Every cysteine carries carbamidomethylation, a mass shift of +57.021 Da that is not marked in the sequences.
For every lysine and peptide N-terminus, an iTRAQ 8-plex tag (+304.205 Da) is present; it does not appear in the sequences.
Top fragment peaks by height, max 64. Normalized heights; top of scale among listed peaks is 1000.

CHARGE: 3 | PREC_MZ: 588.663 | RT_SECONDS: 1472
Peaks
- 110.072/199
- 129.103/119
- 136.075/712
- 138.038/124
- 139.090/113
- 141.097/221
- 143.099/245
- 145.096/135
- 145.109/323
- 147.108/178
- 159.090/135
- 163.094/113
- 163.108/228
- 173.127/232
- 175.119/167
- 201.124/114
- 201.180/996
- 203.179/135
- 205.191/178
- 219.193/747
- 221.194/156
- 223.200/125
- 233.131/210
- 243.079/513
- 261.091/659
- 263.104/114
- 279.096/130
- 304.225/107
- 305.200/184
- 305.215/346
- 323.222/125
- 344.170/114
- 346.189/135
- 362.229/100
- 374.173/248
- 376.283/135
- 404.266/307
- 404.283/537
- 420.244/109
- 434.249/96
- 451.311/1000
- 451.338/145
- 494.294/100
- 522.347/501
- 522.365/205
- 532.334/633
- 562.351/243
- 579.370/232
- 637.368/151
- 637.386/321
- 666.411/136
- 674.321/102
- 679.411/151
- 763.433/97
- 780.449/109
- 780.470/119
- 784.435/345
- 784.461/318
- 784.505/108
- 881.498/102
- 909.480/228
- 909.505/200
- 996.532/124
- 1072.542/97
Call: VQFTEYIQK
How sure: 99%
PTMs: only the fixed ones
Formula: C68[13C]14H130N18[15N]2O22
Explained intensity: 27%
Bond coverage: 8 of 8
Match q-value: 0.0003
Precursor neutral mass: 1762.967 Da
Identified fragments:
136.075	imm(Y)
376.283	a1
404.283	b1
451.311	y1
532.334	b2
562.351	y2-NH3
579.370	y2
679.411	b3
763.433	b4-NH3
780.449	b4
881.498	a5
909.505	b5
1072.542	b6

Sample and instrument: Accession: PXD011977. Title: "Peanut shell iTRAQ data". The sample was prepared from Arachis hypogaea. Recorded for this sample: run type: fraction series; material: shell; extract: high-pH reversed-phase peptide fraction; itraq channels: mixed treatment conditions. Proteins were digested with trypsin. The measurements were made on TripleTOF 5600.